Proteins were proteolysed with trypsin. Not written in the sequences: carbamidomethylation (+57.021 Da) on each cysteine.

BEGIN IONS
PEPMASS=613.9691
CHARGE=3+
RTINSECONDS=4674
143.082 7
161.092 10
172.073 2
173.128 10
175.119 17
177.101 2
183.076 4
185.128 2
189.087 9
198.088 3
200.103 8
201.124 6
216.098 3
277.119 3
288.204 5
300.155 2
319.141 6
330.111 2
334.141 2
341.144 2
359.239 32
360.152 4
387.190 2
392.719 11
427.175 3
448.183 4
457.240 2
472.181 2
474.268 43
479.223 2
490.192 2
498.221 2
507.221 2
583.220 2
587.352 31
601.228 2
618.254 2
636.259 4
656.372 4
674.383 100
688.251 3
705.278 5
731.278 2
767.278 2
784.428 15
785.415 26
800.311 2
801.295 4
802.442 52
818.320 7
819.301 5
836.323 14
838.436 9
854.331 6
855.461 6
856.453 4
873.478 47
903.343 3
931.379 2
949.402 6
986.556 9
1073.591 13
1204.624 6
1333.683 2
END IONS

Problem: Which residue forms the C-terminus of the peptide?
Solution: R (arginine).

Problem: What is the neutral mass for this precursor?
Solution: 1838.885 Da, found by subtracting 1.00728 from the m/z and multiplying the difference by 3.

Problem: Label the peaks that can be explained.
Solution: 175.119 = y1 +R | 288.204 = y2 +I | 359.239 = y3 +A | 474.268 = y4 +D | 587.352 = y5 +L | 674.383 = y6 +S | 802.442 = y7 +Q | 873.478 = y8 +A | 986.556 = y9 +L | 1073.591 = y10 +S | 1204.624 = y11 +M | 1333.683 = y12 +E | 189.087 = b2 +ST | 360.152 = b4 +NG | 507.221 = b5 +F | 636.259 = b6 +E | 854.331 = b8 +MS | 457.240 = y4-NH3 | 656.372 = y6-H2O | 784.428 = y7-H2O | 785.415 = y7-NH3 | 392.719 = y7-H2O^2 | 855.461 = y8-H2O | 856.453 = y8-NH3 | 490.192 = b5-NH3 | 618.254 = b6-H2O | 836.323 = b8-H2O | 949.402 = b9-H2O | 161.092 = a2 | 479.223 = a5 | 172.073 = internal NG | 173.128 = internal SL-CO | 185.128 = internal LA | 198.088 = internal TN-H2O | 200.103 = internal AQ | 201.124 = internal SL | 216.098 = internal TN | 277.119 = internal FE | 300.155 = internal LDA | 319.141 = internal NGF | 334.141 = internal GFE | 387.190 = internal SLDA | 448.183 = internal NGFE

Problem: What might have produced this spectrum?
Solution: STNGFEMSLAQSLDAIR
Match probability: 99%

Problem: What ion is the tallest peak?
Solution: m/z 674.383 is assigned as y6, that is, the last 6 residues (SLDAIR), charge 1+.

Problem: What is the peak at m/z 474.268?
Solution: The signal at m/z 474.268 corresponds to y4, namely the last 4 residues (DAIR), charge 1+.